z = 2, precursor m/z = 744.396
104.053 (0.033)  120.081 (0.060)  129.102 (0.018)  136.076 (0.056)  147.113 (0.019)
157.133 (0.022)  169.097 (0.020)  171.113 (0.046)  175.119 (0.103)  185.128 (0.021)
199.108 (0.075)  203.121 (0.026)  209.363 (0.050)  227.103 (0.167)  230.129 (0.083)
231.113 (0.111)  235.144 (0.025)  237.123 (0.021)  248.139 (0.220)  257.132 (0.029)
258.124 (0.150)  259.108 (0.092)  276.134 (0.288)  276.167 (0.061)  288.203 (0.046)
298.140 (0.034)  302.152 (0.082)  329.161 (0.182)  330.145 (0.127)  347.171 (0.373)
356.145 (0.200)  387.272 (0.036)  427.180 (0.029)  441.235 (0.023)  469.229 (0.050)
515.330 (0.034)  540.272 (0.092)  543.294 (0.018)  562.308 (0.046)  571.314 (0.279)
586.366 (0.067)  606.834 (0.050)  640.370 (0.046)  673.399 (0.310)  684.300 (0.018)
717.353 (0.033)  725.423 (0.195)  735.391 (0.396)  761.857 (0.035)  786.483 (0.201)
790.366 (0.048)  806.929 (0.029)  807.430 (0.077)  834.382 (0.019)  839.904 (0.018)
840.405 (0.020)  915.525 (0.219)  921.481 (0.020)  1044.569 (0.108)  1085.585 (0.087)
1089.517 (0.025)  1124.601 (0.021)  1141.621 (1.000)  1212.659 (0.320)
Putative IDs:
1. QFAPEEISAQVLR - 0.99
Elemental formula: C66H106N18O21
Intensity explained: 78%
Cleavages seen: 11 of 12
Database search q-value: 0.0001
Protein: Chaperone protein DnaK2 (dnaK2, P22358)
Taxon: Synechocystis sp.
Observed mass: 1486.777 Da
Order not shown by the fragments: Q1-F2
Assigned peaks:
y10: 1141.621
p-H2O 2+: 735.391
b3: 347.171
y11: 1212.659
y6: 673.399
b2: 276.134
y10 2+: 571.314
a2: 248.139
y8: 915.525
y7: 786.483
internal-PEE: 356.145
b3-H2O: 329.161
internal-PE: 227.103
b2-H2O: 258.124
b3-NH3: 330.145
y9: 1044.569
y1: 175.119
b2-NH3: 259.108
internal-PE-CO: 199.108
y5: 586.366
immonium F: 120.081
internal-PEEI: 469.229
y11 2+: 606.834
y2: 288.203
y10-H2O 2+: 562.308
y3: 387.272
y4: 515.330
internal-APE: 298.140
internal-APEE: 427.180
y10-NH3: 1124.601
internal-AP: 169.097
b6-H2O: 684.300

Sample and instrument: Organism: Synechocystis sp. PCC 6803 substr. GT-I. Sample details: strain: PCC 6803 substrain GT-I; material: cells; medium: BG-11; setting: turbidostat photobioreactor, artificial day-night light regime, 7% CO2. enzyme=trypsin. These are HCD spectra acquired on Q Exactive HF.